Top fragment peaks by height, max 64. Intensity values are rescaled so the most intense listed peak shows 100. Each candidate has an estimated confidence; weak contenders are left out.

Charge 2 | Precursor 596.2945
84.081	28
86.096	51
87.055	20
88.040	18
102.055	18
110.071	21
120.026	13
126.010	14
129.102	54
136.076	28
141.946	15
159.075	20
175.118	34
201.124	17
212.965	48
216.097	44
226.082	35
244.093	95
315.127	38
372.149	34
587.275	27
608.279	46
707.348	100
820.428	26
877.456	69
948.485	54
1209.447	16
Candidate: NEAGIVSC[Propionamide]TAR
Posterior probability: 0.99
PTMs: propionamide on C8
Chemical formula: C47H82N16O18S
Calculated monoisotopic mass: 1190.5714 Da
Bond coverage: 6 of 10
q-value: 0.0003
Measured neutral mass: 1190.574 Da
Order not fixed by the main ion series: N1-E2, S7-A10
Fragment matches:
86.096	Imm-L/I
87.055	a1
102.055	Imm-E
175.118	y1
216.097	a2
226.082	b2-H2O
244.093	b2
315.127	b3
372.149	b4
587.275	prec-H2O 2+
608.279	y5
707.348	y6
820.428	y7
877.456	y8
948.485	y9

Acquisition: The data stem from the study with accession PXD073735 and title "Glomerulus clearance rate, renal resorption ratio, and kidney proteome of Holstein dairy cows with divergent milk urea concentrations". Source species: Bos taurus. Sample details: strain: German Holstein; material: kidney cortex and medulla; medium: total mixed ration, 15% crude protein. Cleaved with trypsin. Instrument: Q Exactive HF.